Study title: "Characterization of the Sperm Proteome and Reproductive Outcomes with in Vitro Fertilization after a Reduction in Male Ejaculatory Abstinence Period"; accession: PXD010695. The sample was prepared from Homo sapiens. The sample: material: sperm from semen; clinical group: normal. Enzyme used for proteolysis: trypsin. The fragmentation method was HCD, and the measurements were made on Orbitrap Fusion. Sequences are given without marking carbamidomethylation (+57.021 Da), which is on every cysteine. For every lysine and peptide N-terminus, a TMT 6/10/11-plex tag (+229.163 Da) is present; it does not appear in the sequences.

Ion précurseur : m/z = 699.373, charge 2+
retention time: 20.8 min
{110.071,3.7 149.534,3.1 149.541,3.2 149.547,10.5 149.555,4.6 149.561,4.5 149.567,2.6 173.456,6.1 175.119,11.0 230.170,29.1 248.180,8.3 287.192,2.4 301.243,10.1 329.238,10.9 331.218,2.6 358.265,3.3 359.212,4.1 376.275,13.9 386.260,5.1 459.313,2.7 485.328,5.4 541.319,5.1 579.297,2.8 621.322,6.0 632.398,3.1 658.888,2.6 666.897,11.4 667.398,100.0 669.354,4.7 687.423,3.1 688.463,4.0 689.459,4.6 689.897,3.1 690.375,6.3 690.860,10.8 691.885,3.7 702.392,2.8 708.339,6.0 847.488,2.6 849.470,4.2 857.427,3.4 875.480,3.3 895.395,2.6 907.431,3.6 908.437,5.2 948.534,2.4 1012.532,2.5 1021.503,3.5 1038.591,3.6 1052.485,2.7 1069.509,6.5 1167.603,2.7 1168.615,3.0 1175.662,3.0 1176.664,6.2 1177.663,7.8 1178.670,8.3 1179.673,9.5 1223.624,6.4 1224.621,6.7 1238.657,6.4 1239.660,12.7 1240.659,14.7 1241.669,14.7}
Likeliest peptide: VPDFSEYRR
Confidence in the match: 0.95
Other possibilities: none found
Mods: only the fixed ones; Chemical formula: C60[13C]4H97N16[15N]O18; Monoisotopic mass: 1396.7302 Da; Backbone bonds with an ion: 4 of 8; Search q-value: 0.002; Neutral mass: 1396.731 Da
Peak labels: 230.170 [cleaved tag], 175.119 [y1], 329.238 [b1], 690.860 [precursor-NH3^2], 301.243 [a1], 1224.621 [b8 M+1], 1069.509 [y8], 1223.624 [b8], 541.319 [b3], 857.427 [y6], 1052.485 [y8-NH3], 331.218 [y2]